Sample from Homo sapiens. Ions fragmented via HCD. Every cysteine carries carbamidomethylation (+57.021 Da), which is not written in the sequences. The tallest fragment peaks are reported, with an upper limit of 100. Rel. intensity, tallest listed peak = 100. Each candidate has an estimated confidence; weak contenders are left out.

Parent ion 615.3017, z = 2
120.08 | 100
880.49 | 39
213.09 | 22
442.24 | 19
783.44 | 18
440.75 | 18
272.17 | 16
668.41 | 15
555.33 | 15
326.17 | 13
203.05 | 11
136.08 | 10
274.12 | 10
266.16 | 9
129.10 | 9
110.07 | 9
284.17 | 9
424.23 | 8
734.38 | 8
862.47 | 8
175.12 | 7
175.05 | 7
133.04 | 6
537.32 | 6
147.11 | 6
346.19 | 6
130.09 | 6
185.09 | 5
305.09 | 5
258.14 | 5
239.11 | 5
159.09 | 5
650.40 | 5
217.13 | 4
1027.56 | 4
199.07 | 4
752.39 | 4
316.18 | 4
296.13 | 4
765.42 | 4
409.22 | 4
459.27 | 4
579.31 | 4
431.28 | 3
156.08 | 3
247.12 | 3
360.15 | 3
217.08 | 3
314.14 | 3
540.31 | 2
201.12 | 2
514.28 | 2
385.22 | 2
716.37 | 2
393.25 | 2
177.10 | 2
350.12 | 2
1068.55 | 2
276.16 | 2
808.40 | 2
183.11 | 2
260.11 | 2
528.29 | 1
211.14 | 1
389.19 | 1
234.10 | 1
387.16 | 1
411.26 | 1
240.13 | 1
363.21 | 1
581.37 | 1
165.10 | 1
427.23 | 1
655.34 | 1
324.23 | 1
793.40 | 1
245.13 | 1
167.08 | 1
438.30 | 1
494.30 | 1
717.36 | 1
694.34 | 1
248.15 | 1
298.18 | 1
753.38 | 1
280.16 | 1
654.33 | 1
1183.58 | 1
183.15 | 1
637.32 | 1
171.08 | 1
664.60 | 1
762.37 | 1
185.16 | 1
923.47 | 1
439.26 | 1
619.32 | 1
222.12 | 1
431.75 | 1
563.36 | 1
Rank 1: [+42.0106]-CFPDIIGTHK
How sure: 0.99
Alternative assignments: -
Chemical formula: C55H84N14O16S | Calculated monoisotopic mass: 1228.5910 Da | Precursor mass error: -1.8 ppm | Backbone bonds with an ion: 9 of 9 | Species: Homo sapiens
Peak assignments:
110.07  imm(H)
120.08  imm(F)
129.10  y1-H2O
130.09  y1-NH3
133.04  imm(C(cam))
147.11  y1
175.05  a1
185.09  internal-PD-CO
203.05  b1
213.09  internal-PD
217.13  internal-FP-CO
239.11  internal-TH
245.13  internal-FP
266.16  y2-H2O
284.17  y2
296.13  internal-GTH
326.17  internal-PDI
350.12  b2
360.15  internal-FPD
385.22  y3
409.22  internal-IGTH
424.23  y4-H2O
431.75  y8-H2O 2+
439.26  internal-PDII
440.75  y8 2+
442.24  y4
514.28  y9 2+
537.32  y5-H2O
555.33  y5
650.40  y6-H2O
668.41  y6
765.42  y7-H2O
783.44  y7
862.47  y8-H2O
880.49  y8
1027.56  y9